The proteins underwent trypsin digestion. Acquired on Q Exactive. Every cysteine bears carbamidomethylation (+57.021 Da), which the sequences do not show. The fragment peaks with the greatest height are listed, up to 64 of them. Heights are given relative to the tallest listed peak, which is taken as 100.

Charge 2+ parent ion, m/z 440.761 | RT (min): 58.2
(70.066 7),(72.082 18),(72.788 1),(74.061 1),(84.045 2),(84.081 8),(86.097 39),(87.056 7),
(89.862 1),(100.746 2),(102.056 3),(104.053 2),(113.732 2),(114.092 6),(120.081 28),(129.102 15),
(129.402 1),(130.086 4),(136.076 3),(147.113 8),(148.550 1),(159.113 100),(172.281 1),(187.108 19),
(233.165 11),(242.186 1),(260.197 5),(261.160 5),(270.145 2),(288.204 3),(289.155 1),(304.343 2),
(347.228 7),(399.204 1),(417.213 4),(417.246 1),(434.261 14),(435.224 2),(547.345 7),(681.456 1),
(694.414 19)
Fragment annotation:
147.113,y1
260.197,y2
347.228,y3
434.261,y4
547.345,y5
694.414,y6
187.108,b2
129.102,y1-H2O
130.086,y1-NH3
242.186,y2-H2O
159.113,a2
233.165,internal FI-CO
261.160,internal FI
435.224,internal FISS
72.082,immonium V
84.081,immonium K-NH3
86.097,immonium L/I
120.081,immonium F
Proposed peptide: SVFISSLK
Confidence in the match: very high, 99%
Modifications: none | Formula: C41H69N9O12 | Monoisotopic mass: 879.5066 Da | Bond coverage: 6 of 7 | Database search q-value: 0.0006 | Neutral mass: 879.507 Da | Residues whose order the peaks leave open: S1-V2